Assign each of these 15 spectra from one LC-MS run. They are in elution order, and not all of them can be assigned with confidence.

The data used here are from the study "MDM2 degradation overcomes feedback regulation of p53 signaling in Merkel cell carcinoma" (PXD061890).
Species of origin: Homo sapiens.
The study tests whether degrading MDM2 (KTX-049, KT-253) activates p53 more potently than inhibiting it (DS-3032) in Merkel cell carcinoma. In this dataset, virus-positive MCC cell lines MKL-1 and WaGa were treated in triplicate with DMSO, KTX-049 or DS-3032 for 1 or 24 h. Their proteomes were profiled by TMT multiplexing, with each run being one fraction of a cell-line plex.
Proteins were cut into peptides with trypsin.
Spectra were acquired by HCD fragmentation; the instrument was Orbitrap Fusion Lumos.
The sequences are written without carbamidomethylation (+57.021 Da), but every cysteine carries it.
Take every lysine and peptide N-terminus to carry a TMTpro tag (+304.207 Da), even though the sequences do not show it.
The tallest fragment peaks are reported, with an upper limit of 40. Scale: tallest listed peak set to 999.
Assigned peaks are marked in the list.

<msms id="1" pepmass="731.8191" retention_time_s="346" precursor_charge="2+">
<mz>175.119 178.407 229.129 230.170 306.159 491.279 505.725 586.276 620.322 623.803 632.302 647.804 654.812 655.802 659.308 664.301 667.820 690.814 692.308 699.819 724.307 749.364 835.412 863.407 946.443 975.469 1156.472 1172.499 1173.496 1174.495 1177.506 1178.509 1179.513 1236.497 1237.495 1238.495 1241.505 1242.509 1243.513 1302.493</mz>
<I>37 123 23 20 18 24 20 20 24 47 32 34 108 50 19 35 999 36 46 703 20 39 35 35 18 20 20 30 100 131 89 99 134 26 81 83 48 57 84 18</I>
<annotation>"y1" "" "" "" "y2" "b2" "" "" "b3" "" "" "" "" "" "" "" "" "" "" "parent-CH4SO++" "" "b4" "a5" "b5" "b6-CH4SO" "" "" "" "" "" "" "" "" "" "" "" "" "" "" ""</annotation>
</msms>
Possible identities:
1) GEEENM[Oxidation]M[Oxidation]MR (prob. 85%)
2) GEEENM[Oxidation]MM[Oxidation]R (prob. 5%)
The peaks do not settle the modification site.
PTMs: oxidation on M6 and oxidation on M7
Mass error: +0.9 ppm
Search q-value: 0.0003
From protein: Probable ATP-dependent RNA helicase DDX20 (DDX20, Q9UHI6)
Position in protein: 416-424
Organism: Homo sapiens
Precursor neutral mass: 1461.624 Da

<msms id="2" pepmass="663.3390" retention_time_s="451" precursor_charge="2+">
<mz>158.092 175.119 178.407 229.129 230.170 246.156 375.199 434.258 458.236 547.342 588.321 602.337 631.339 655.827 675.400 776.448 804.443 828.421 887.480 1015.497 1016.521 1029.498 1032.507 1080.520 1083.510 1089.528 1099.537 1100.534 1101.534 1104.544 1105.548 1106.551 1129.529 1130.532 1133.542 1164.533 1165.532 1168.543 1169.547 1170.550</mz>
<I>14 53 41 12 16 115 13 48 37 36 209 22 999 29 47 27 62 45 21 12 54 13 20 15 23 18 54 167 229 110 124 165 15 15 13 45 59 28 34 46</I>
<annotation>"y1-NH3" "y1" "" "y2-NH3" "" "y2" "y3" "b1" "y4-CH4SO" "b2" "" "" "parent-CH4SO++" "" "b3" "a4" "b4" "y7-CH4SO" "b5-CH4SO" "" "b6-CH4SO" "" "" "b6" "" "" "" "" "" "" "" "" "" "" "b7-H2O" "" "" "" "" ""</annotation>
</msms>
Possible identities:
1) ELQEM[Oxidation]EAR (prob. 90%)
PTMs: oxidation on M5
Mass error: +1.3 ppm
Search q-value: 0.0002
From protein: DnaJ homolog subfamily C member 21 (DNAJC21, Q5F1R6)
Position in protein: 267-274
Organism: Homo sapiens
Precursor neutral mass: 1324.663 Da

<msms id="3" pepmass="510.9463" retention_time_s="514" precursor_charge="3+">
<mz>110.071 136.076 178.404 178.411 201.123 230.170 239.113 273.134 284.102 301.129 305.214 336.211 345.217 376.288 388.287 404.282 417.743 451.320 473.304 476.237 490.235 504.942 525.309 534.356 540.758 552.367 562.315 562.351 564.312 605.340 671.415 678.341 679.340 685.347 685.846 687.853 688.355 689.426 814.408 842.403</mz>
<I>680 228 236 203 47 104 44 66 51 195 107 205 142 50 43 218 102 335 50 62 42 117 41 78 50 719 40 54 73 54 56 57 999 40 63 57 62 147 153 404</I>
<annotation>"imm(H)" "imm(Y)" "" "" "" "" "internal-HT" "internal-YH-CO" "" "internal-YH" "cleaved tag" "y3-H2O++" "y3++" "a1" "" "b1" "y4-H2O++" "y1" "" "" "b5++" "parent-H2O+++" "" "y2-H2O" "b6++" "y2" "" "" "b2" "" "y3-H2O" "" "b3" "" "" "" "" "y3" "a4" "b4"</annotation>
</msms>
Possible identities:
1) VCDYHTK (prob. 99%)
PTMs: only the fixed ones
Mass error: +0.9 ppm
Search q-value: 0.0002
From protein: Mediator of RNA polymerase II transcription subunit 16 (MED16, Q9Y2X0)
Position in protein: 544-550
Organism: Homo sapiens
Precursor neutral mass: 1529.817 Da

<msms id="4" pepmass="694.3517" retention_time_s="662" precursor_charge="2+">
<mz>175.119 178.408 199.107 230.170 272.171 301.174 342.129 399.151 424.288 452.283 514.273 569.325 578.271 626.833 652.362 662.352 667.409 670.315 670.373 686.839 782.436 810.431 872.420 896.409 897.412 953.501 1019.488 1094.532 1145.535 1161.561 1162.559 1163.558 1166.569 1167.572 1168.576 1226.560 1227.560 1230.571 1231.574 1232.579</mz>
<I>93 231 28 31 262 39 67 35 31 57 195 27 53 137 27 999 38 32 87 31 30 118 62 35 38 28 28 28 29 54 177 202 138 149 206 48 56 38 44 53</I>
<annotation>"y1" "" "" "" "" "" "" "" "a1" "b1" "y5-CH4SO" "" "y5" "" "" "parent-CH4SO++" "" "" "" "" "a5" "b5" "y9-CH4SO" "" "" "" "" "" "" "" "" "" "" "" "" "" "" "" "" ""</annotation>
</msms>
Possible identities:
1) FSGVDM[Oxidation]NAAR (prob. 90%)
PTMs: oxidation on M6
Mass error: +0.1 ppm
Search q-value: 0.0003
From protein: Probable E3 ubiquitin-protein ligase HERC4 (HERC4, Q5GLZ8)
Position in protein: 455-464
Organism: Homo sapiens
Precursor neutral mass: 1386.689 Da

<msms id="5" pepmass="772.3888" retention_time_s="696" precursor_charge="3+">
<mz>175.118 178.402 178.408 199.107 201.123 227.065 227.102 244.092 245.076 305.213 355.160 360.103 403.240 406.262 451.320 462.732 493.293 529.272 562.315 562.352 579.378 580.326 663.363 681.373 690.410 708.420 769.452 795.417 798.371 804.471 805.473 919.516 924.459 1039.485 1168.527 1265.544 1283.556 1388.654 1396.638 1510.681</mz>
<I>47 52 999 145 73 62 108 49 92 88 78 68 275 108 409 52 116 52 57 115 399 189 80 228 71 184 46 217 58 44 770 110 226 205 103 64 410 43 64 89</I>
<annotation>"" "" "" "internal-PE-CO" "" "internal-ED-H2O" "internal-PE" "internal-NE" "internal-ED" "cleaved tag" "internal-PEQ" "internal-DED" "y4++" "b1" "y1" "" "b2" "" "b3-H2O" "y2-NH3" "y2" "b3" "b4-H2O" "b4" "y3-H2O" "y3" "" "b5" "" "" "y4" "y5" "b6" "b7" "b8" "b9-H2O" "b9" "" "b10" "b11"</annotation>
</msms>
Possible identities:
1) TSSTNEDEDLNPEQK (prob. 99%)
PTMs: only the fixed ones
Mass error: +1.0 ppm
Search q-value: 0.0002
From protein: Transcription factor 12 (TCF12, Q99081)
Position in protein: 557-571
Organism: Homo sapiens
Precursor neutral mass: 2314.145 Da

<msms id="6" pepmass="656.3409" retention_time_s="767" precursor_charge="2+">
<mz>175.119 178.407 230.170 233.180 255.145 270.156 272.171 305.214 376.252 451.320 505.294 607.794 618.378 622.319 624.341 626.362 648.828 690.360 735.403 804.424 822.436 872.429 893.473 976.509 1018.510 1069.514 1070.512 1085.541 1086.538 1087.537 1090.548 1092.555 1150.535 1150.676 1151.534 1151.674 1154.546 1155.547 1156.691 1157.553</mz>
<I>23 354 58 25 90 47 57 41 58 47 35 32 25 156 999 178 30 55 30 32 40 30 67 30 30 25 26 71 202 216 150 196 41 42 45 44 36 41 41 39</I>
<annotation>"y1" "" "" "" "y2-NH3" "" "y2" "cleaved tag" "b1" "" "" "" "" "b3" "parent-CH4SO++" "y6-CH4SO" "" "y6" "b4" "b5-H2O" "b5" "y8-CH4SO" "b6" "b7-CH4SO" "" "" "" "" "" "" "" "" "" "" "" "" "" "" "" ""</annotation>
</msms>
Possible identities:
1) AMDISAM[Oxidation]PR (prob. 99%)
PTMs: oxidation on M7
Mass error: +1.9 ppm
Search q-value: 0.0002
From protein: Centrosomal protein of 170 kDa (CEP170, Q5SW79)
Position in protein: 164-172
Organism: Homo sapiens
Precursor neutral mass: 1310.667 Da

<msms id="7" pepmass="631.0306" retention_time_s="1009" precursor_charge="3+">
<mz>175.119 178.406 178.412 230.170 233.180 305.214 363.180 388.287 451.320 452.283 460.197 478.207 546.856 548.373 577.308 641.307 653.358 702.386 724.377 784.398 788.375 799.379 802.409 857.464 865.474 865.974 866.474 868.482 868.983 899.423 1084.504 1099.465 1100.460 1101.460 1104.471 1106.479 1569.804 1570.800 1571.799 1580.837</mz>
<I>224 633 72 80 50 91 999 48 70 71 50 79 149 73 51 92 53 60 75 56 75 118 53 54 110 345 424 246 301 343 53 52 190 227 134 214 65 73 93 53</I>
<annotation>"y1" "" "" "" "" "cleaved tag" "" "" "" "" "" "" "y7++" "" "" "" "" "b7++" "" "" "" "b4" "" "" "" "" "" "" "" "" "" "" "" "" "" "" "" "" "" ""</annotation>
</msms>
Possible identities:
1) SYEDATKITVR (prob. 90%)
PTMs: only the fixed ones
Mass error: -0.4 ppm
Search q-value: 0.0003
From protein: Replication protein A 70 kDa DNA-binding subunit (RPA1, P27694)
Position in protein: 325-335
Organism: Homo sapiens
Precursor neutral mass: 1890.070 Da

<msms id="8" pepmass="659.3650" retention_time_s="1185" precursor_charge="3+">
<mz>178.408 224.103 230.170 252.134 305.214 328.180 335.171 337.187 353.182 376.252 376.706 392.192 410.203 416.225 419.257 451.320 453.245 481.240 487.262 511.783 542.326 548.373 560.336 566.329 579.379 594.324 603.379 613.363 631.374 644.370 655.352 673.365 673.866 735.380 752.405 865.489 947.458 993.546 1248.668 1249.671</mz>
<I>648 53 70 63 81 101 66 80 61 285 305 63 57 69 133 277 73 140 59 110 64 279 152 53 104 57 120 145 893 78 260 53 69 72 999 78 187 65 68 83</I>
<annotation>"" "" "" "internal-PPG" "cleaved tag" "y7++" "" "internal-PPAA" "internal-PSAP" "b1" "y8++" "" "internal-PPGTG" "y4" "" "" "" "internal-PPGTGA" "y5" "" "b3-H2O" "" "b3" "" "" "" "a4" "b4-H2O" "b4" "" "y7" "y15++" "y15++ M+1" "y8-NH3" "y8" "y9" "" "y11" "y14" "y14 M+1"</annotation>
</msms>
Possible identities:
1) APSAPPGTGALPPAAPSGR (prob. 99%)
PTMs: only the fixed ones
Mass error: -4.0 ppm
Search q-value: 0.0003
From protein: Probable E3 ubiquitin-protein ligase IRF2BPL (IRF2BPL, Q9H1B7)
Position in protein: 517-535
Organism: Homo sapiens
Precursor neutral mass: 1975.073 Da

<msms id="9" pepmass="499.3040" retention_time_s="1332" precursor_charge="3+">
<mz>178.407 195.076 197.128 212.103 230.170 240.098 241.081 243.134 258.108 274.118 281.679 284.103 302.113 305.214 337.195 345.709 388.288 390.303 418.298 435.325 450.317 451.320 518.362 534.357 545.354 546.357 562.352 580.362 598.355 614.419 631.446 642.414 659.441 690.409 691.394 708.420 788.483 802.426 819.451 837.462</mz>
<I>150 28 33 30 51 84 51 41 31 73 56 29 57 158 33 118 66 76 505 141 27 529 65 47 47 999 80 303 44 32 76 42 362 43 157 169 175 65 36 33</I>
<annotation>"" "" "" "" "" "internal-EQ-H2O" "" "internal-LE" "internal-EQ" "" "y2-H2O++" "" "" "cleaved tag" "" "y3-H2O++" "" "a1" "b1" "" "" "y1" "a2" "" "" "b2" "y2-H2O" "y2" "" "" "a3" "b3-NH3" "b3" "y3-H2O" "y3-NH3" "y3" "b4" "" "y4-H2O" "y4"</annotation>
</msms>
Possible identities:
1) LQLEQEK (prob. 99%)
PTMs: only the fixed ones
Mass error: -0.1 ppm
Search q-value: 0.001
Precursor neutral mass: 1494.890 Da

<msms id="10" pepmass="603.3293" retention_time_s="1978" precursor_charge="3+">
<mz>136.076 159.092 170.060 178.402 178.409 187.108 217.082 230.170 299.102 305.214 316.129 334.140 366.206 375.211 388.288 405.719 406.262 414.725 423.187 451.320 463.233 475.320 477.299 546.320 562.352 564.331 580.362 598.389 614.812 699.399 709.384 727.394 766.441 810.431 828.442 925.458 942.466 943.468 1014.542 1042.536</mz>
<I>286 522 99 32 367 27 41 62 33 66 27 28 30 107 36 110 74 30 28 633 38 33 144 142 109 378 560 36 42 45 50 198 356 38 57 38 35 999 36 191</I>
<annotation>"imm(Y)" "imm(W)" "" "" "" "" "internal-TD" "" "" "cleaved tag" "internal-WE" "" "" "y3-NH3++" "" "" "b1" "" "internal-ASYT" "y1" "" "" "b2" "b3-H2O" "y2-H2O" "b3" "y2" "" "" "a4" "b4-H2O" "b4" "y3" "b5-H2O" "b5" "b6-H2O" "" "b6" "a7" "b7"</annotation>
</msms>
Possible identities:
1) TASYTDVWEK (prob. 99%)
PTMs: only the fixed ones
Mass error: +0.6 ppm
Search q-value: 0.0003
From protein: Glycosyltransferase 8 domain-containing protein 1 (GLT8D1, Q68CQ7)
Position in protein: 339-348
Organism: Homo sapiens
Precursor neutral mass: 1806.966 Da

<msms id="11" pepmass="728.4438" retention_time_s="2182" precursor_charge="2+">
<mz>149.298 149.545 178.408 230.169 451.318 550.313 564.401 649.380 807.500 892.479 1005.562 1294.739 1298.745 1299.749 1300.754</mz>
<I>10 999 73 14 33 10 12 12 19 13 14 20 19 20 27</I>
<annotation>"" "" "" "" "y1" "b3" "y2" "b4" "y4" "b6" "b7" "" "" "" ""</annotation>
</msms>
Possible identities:
1) GTSVGWLK (prob. 90%)
PTMs: only the fixed ones
Mass error: -0.8 ppm
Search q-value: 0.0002
From protein: Choline dehydrogenase, mitochondrial (CHDH, Q8NE62)
Position in protein: 429-436
Organism: Homo sapiens
Precursor neutral mass: 1454.873 Da

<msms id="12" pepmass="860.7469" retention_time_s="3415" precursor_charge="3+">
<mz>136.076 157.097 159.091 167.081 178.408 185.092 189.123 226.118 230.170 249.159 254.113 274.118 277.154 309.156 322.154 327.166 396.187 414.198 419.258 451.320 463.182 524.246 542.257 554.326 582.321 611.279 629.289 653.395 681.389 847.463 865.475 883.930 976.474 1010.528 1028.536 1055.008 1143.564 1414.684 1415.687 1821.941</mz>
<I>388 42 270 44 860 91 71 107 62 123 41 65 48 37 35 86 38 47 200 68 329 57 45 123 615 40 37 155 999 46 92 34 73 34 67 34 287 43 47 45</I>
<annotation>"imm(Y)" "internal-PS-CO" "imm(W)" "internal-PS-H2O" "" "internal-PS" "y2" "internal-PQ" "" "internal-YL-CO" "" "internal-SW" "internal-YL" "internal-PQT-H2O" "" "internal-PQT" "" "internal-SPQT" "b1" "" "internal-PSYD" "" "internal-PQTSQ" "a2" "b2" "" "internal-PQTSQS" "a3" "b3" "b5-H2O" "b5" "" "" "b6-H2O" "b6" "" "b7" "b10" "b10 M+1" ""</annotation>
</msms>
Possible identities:
1) NYVPSYDPSSPQTSQSWYLG (prob. 90%)
PTMs: only the fixed ones
Mass error: +1.9 ppm
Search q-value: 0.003
From protein: Nuclear factor 1 B-type (NFIB, O00712)
Position in protein: 401-420
Organism: Homo sapiens
Precursor neutral mass: 2579.219 Da

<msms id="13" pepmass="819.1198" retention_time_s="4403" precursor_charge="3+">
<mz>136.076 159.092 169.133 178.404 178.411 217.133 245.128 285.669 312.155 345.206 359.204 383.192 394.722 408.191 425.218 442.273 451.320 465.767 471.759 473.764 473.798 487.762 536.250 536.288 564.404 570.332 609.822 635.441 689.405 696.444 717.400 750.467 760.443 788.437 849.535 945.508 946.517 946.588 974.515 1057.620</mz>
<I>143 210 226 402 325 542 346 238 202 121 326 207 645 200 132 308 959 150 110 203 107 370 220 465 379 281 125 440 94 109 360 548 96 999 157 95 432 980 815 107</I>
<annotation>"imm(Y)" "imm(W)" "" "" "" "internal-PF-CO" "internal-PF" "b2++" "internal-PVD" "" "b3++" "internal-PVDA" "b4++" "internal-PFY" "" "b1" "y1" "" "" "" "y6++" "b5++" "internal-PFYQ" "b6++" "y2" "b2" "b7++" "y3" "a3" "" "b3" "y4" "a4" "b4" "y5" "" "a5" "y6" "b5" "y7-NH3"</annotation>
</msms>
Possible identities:
1) HQFAWPFYQPVDAIK (prob. 99%)
PTMs: only the fixed ones
Mass error: +1.2 ppm
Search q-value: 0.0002
From protein: Bromodomain-containing protein 3 (BRD3, Q15059)
Position in protein: 53-67
Organism: Homo sapiens
Precursor neutral mass: 2454.338 Da

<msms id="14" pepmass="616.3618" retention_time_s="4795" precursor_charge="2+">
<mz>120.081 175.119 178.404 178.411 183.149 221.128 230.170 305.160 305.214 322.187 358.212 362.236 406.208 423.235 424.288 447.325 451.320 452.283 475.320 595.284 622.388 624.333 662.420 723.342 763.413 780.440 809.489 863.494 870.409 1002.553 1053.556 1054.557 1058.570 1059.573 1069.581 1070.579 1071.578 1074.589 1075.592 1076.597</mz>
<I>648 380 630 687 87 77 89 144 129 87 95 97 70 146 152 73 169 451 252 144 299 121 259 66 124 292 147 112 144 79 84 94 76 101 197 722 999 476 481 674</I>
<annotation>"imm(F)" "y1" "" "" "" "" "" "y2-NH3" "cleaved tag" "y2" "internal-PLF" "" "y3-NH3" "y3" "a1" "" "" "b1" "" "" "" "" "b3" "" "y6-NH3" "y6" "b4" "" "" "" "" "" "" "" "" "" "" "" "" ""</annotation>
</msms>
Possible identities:
1) FPLFTFR (prob. 99%)
PTMs: only the fixed ones
Mass error: +0.4 ppm
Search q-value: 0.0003
From protein: DNA polymerase zeta catalytic subunit (REV3L, O60673)
Position in protein: 2493-2499
Organism: Homo sapiens
Precursor neutral mass: 1230.709 Da

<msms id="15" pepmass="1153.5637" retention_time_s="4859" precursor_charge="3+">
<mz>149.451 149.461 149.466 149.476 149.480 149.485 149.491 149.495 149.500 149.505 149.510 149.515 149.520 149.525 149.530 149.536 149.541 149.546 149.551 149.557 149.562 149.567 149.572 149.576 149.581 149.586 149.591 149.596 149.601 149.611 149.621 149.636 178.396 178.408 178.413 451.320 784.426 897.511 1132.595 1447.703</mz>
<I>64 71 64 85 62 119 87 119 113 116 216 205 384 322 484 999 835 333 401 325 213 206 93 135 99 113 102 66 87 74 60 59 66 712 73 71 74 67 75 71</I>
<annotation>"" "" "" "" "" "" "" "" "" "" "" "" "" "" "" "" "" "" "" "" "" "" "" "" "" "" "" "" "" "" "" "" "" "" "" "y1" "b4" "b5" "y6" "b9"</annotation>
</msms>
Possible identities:
1) HLNDIYEEEPFNFQM[Oxidation]VYNEFQK (prob. 60%)
Precursor neutral mass: 3457.669 Da